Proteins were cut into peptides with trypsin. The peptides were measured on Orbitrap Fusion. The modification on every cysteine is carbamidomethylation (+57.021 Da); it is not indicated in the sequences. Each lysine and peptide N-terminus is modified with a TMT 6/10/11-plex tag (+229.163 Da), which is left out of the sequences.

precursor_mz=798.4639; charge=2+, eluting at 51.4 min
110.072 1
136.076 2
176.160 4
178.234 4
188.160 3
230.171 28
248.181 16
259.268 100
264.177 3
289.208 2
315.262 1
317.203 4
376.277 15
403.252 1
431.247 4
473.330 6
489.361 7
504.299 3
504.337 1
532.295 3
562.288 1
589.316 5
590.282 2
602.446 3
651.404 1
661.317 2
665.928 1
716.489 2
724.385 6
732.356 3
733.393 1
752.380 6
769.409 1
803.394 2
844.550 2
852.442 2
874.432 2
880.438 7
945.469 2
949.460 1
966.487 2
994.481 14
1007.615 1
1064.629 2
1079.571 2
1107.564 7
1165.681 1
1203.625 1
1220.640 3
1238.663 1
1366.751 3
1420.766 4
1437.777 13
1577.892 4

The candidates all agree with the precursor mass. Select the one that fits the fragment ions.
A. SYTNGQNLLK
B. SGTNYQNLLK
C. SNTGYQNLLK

It's C: SNTGYQNLLK. Matched b and y ions per candidate: 11 for A, 14 for B and 17 for C.

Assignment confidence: very high
Interpreted peaks:
* 230.171 = whole tag
* 376.277 = y1
* 994.481 = b7
* 880.438 = b6
* 489.361 = y2
* 1107.564 = b8
* 752.380 = b5
* 724.385 = a5
* 589.316 = b4
* 431.247 = b2
* 317.203 = b1
* 532.295 = b3
* 1220.640 = b9
* 602.446 = y3
* 844.550 = y5
* 1079.571 = a8
* 716.489 = y4
* 852.442 = a6
* 1064.629 = y7
* 289.208 = a1
* 966.487 = a7
* 136.076 = imm. Y
* 1007.615 = y6
* 1165.681 = y8
* 403.252 = a2
* 1203.625 = b9-NH3
Further peaks fit a co-eluting peptide: ACEAAAAAFGAK (2+, m/z 798.43): y3 504.337, b3 590.282, y4 651.404, b4 661.317, b5 732.356, b6 803.394, b7 874.432, b8 945.469